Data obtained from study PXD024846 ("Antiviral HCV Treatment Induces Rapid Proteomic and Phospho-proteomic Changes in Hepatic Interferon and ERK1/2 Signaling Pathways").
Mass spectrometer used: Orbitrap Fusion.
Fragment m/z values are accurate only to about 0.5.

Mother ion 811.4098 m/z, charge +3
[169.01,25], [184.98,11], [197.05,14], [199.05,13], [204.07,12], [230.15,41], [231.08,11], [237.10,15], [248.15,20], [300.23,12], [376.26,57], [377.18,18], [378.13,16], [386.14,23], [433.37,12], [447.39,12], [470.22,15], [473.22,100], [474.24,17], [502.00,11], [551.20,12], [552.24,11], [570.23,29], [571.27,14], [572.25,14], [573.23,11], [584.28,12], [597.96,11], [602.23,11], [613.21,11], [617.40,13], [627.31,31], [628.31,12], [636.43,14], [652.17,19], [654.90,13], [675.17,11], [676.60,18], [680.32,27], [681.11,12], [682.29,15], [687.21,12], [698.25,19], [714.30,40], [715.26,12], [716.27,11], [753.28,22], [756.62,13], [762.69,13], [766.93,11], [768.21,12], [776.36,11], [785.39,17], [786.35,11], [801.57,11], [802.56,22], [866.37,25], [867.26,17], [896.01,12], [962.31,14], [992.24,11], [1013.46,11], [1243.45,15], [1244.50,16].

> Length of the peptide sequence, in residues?
Number of residues: 18.

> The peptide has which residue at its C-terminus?
Lysine, symbol K.

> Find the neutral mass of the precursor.
The calculation (m/z − 1.00728) × 3 returns 2431.208 Da.

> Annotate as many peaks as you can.
y1+ +K(+229.16) at 376.26; y2+ +P at 473.22; y2++ at 237.10; y3+ +P at 570.23; y4+ +G at 627.31; y5+ +S at 714.30; y6+ +A at 785.39; b4+ at 753.28; b5+ +L at 866.37; b6+ +F at 1013.46; b8+ +DD at 1243.45; y1+ iso1 at 377.18; y2+ iso1 at 474.24; y3+ iso1 at 571.27; y4+ iso1 at 628.31; y5+ iso1 at 715.26; y6+ iso1 at 786.35; b5+ iso1 at 867.26

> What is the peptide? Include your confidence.
  (+229.16)-S(+79.97)QLDLFDDVGTFASGPPK(+229.16), 99%

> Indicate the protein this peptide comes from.
ADP-ribosylation factor GTPase-activating protein 2 (ARFGAP2, Q8N6H7), residues 340 to 357.